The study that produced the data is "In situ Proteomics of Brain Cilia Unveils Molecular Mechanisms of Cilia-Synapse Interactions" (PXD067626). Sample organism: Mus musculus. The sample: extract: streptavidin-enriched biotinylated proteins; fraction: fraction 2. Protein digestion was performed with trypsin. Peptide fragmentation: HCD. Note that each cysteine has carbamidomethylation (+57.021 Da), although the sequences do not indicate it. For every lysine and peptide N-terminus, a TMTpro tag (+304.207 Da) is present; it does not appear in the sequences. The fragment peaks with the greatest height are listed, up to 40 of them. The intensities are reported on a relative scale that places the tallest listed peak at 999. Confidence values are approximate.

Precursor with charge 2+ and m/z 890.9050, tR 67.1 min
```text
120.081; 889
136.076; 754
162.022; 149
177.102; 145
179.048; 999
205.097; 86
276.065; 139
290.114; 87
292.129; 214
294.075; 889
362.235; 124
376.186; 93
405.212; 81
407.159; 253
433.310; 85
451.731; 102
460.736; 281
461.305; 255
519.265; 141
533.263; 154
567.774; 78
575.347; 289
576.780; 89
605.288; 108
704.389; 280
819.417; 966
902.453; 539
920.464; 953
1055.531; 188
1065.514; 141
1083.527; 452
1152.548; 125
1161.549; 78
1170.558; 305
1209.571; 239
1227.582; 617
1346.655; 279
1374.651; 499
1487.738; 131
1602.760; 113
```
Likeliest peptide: GVNEDTYSGFLDC
Confidence in the match: secure, 99%
Modified residues: only the fixed ones | Molecular formula: C70[13C]7H114N16[15N]2O28S | Share of listed intensity explained: 90% | Backbone bonds with an ion: 12 of 12 | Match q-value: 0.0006 | Protein's organism: Mus musculus | Specificity: one end was not made by the enzyme | Stretches of unproven order: none
Labelled peaks:
```text
120.081; 889 F immonium
136.076; 754 Y immonium
162.022; 149 ?
177.102; 145 internal GF-CO
179.048; 999 y1+
205.097; 86 internal GF
276.065; 139 y2-H2O+
290.114; 87 ?
292.129; 214 internal SGF
294.075; 889 y2+
362.235; 124 b1+
376.186; 93 internal FLD
405.212; 81 internal SGFL
407.159; 253 y3+
433.310; 85 a2+
451.731; 102 ?
460.736; 281 ?
461.305; 255 b2+
519.265; 141 ?
533.263; 154 ?
567.774; 78 ?
575.347; 289 b3+
576.780; 89 ?
605.288; 108 ?
704.389; 280 b4+
819.417; 966 b5+
902.453; 539 b6-H2O+
920.464; 953 b6+
1055.531; 188 a7+
1065.514; 141 b7-H2O+
1083.527; 452 b7+
1152.548; 125 b8-H2O+
1161.549; 78 ?
1170.558; 305 b8+
1209.571; 239 b9-H2O+
1227.582; 617 b9+
1346.655; 279 a10+
1374.651; 499 b10+
1487.738; 131 b11+
1602.760; 113 b12+
```